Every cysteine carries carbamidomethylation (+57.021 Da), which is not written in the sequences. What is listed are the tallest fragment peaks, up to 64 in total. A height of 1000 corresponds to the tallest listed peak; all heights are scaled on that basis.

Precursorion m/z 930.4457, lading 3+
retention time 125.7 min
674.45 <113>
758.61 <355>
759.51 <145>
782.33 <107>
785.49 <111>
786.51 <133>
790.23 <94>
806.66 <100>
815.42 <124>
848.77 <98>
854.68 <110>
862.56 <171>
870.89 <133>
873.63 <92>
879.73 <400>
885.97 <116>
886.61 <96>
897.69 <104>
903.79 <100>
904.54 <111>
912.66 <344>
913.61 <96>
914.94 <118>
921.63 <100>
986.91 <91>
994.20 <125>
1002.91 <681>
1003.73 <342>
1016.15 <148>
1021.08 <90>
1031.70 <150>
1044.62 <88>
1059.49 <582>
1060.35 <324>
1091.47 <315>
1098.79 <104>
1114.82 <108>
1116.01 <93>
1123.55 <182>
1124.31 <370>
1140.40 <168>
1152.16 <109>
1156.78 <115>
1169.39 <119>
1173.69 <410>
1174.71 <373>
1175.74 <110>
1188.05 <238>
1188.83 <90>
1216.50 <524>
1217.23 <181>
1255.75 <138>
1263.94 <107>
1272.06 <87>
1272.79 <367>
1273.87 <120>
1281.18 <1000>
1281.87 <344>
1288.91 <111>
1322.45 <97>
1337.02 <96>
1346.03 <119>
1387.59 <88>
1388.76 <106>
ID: VEEGQEIFVEKLDVN(deam)EGDTFTFDK
Reliability: 30%
Alternative assignments: something unlisted, 70%
Peak identities:
ion	m/z
y6+	758.61
y7+	873.63
y9+	1059.49
y12+	1388.76
y17++	1002.91
y19++	1124.31
y21++	1216.50
y22++	1281.18
y23++	1346.03
b7+	785.49
b9+	1031.70
b11+	1288.91
b23++	1322.45
y11-H2O+ or b22-H2O++	1255.75
y6+ isotope	759.51
y9+ isotope	1060.35

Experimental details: The sample is from Staphylococcus aureus subsp. aureus str. Newman. Digestion: trypsin. MS/MS fragmentation: CID. Fragment tolerance: 0.5 m/z.